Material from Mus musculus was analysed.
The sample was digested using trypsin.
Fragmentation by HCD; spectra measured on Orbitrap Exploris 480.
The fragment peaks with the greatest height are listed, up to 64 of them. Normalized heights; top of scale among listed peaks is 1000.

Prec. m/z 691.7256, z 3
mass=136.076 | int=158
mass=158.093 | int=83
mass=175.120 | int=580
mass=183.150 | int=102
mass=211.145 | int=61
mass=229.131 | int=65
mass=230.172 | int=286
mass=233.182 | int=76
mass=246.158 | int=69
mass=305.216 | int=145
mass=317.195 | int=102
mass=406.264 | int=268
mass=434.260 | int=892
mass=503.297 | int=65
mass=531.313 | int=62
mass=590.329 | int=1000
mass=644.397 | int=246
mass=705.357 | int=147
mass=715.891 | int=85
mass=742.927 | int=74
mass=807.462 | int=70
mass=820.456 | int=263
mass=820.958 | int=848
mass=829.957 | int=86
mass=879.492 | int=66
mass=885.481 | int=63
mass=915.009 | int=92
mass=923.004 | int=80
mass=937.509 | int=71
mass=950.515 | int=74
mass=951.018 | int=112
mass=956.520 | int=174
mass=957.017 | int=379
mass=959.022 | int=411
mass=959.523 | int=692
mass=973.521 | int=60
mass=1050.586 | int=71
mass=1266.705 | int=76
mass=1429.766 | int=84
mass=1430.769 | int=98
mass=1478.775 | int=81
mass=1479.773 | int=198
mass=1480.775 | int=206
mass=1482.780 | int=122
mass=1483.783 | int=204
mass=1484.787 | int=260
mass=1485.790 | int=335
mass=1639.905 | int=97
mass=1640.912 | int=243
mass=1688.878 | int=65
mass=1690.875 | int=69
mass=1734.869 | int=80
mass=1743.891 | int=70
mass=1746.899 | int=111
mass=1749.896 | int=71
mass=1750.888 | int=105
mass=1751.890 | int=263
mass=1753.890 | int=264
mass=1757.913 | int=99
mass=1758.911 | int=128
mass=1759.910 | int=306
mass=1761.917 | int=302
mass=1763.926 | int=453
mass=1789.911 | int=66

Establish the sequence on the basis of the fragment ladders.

The neutral mass calculated from the precursor m/z 691.7256 and charge 3+ is 2072.155 Da.

The y-ion series, read from the C-terminus, with a start of 19.018 (water plus a proton):
y1 175.120: +156.102 = R
y2 246.158: +71.038 = A
y3 317.195: +71.037 = A
y5 503.297: +186.102 = a gap that may be S + V (this step gives no order)
y6 590.329: +87.032 = S
y7 705.357: +115.028 = D
y9 1266.705: +561.348 = a gap that may be E + K(+304.21) (this step gives no order)
y10 1429.766: +163.061 = Y
y12 1639.905: +210.139 = a gap that may be L/I + P (this step gives no order)
Step from the final y ion to the whole peptide (MH+): 433.26 = E with the terminal +304.21

b series, read from the N-terminus, beginning at a proton (1.007):
b1 434.260: +433.253 = E with the terminal +304.21
b2 531.313: +97.053 = P
b3 644.397: +113.084 = L/I
b4 807.462: +163.065 = Y

That gives (tmtpro)-EPLY[561.348]DS[186.102]AAR; these steps do not settle the rest. Leu and Ile weigh the same, so both are written L.

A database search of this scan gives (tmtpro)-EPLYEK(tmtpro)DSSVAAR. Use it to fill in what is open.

The gap of 561.348 is EK(tmtpro), calculated 561.345.
The gap of 186.102 is SV, calculated 186.100.
Total: 2072.140 Da calculated, 2072.155 Da from the precursor.

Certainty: 99%
Fragment ions: imm(Y) at 136.076; y1-17 at 158.093; y1 at 175.120; y2-17 at 229.131; y2 at 246.158; tag ion at 305.216; y3 at 317.195; a1 at 406.264; b1 at 434.260; y5 at 503.297; b2 at 531.313; y6 at 590.329; b3 at 644.397; y7 at 705.357; b4 at 807.462; y12^2 at 820.456; internal PLYEK(tmtpro)D at 1050.586; y9 at 1266.705; y10 at 1429.766; y10+i at 1430.769; y12 at 1639.905